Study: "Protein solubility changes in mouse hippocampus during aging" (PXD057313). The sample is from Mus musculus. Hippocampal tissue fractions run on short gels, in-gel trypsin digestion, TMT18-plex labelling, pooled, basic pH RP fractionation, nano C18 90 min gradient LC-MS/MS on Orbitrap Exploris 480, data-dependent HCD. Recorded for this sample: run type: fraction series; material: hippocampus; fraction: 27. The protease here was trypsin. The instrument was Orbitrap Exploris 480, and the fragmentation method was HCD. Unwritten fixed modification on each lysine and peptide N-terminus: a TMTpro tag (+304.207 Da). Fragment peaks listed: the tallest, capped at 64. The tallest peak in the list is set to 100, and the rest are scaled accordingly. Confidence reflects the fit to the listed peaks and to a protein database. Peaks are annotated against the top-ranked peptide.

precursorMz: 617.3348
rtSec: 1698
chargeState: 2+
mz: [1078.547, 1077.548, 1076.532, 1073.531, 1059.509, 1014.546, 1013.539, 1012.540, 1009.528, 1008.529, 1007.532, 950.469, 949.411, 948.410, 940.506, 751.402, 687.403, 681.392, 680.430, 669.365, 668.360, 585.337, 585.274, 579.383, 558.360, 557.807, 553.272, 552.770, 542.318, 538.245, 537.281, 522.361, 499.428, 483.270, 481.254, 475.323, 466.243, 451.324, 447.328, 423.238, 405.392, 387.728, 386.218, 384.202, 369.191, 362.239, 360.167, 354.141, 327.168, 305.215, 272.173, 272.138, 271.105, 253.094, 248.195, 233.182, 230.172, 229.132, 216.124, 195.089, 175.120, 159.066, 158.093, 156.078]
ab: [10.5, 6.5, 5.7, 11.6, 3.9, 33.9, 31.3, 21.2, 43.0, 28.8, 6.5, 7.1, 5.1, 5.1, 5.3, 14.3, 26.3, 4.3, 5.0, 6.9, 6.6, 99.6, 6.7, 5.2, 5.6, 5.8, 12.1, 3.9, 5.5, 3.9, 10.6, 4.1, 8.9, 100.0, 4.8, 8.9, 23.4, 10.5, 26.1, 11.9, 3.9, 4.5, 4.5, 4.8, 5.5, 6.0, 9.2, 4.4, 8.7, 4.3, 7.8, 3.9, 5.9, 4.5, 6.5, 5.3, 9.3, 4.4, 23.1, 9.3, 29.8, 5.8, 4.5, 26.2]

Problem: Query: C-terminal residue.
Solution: R = arginine.

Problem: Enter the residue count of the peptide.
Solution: It has 8 residues.

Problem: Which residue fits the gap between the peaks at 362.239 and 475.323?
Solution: Observed difference: 113.084. Matching residue: leucine or isoleucine (L/I). Residue mass: 113.084.

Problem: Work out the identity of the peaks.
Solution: 158.093 y1-NH3; 175.120 y1; 272.138 y2-NH3; 305.215 intact tag; 362.239 b1; 369.191 y3-NH3; 386.218 y3; 447.328 a2; 466.243 y4-NH3; 475.323 b2; 483.270 y4; 558.360 b3-CH4SO; 585.337 prec-CH4SO²⁺; 687.403 b4-CH4SO; 751.402 b4

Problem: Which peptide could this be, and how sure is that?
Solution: GIM(+15.99)EPPNR, 0.98